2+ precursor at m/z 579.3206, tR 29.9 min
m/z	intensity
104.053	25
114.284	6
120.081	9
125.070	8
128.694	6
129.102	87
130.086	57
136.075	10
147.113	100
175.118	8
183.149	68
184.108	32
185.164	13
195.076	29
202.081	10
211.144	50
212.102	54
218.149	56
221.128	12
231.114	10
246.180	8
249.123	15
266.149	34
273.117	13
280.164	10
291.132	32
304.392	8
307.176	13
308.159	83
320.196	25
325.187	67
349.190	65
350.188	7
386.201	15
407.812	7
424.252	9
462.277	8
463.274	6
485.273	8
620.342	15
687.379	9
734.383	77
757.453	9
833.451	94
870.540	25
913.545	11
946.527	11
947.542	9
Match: NPLVNSAIMAK [0.99]
Modified residues: none; Formula: C50H88N14O15S; Calculated monoisotopic mass: 1156.6274 Da; Precursor mass error: -0.7 ppm; Share of listed intensity explained: 77%; Bond coverage: 8 of 10; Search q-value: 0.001; Protein match: Large ribosomal subunit protein uL4 C-terminal domain-containing protein (PCOR1329_LOCUS39565, A0ABN9TIZ3); Position in protein: 114-124; Neutral mass: 1156.627 Da
Labelled peaks: 147.11: y1+; 218.15: y2+; 349.19: y3+; 462.28: y4+; 620.34: y6+; 734.38: y7+; 833.45: y8+; 946.53: y9+; 212.10: b2+; 325.19: b3+; 424.25: b4+; 129.10: y1-H2O+; 130.09: y1-NH3+; 195.08: b2-NH3+; 307.18: b3-H2O+; 308.16: b3-NH3+; 184.11: a2+; 183.15: int(PL-CO); 202.08: int(NS); 211.14: int(PL); 273.12: int(NSA); 386.20: int(NSAI); 104.05: immonium M

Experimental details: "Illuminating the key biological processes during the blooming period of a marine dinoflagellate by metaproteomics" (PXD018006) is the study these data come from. Taxon: Prorocentrum donghaiense. Sample conditions: material: cells (field phytoplankton); setting: coastal sea, dinoflagellate bloom area; extract: tryptic peptides, high-pH reversed-phase fraction. Protein digestion was performed with trypsin. MS/MS on Q Exactive HF, fragmentation by HCD.